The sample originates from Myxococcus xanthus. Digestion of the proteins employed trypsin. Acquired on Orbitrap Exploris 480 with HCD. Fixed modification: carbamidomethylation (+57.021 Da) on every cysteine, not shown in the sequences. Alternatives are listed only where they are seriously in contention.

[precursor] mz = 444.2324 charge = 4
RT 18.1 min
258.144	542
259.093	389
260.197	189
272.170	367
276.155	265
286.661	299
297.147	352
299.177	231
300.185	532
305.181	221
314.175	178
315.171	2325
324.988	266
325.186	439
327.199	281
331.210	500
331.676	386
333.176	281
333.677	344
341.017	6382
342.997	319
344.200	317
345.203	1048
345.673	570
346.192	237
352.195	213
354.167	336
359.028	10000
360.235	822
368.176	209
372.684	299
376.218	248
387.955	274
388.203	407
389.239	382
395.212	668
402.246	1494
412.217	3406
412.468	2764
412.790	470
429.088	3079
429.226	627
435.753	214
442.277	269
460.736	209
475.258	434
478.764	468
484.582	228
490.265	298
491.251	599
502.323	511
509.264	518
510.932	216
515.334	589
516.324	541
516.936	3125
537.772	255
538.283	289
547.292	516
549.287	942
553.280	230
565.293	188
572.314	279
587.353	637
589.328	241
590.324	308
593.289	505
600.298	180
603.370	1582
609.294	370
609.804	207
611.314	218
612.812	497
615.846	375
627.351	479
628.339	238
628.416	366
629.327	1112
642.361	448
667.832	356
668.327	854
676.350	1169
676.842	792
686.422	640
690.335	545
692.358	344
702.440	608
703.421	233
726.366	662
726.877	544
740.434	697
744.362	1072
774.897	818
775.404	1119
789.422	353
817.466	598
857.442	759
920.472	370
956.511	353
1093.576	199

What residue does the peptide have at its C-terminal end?
That is arginine (R).

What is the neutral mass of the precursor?
1772.900 Da, found by subtracting 1.00728 from the m/z and multiplying the difference by 4.

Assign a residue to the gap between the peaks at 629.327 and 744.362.
Gap: 115.035 | Match: aspartate (D) | Residue mass: 115.027

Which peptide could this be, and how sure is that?
AGPPVQMHVLDGPDKGR
Certainty: 99%

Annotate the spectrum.
360.235 y3, 475.258 y4, 572.314 y5, 286.661 y5(2+), 629.327 y6, 315.171 y6(2+), 744.362 y7, 372.684 y7(2+), 857.442 y8, 429.226 y8(2+), 956.511 y9, 478.764 y9(2+), 1093.576 y10, 547.292 y10(2+), 612.812 y11(2+), 676.842 y12(2+), 726.366 y13(2+), 484.582 y13(3+), 774.897 y14(2+), 516.936 y14(3+), 387.955 y14(4+), 549.287 y15(3+), 412.217 y15(4+), 538.283 y10-H2O(2+), 667.832 y12-H2O(2+), 668.327 y12-NH3(2+), 593.289 b12-NH3(2+), 325.186 internal PVQ, 368.176 internal MHV, 553.280 internal PPVQM, 690.335 internal PPVQMH, 692.358 internal PVQMHV, 388.203 y14(4+) 13C, 412.468 y15(4+) 13C, 775.404 y14(2+) 13C
Apparently also in the isolation window: VLREELVNAASK (3+, m/z 443.59): 305.181 y3, 376.218 y4, 490.265 y5, 589.328 y6, 740.434 b6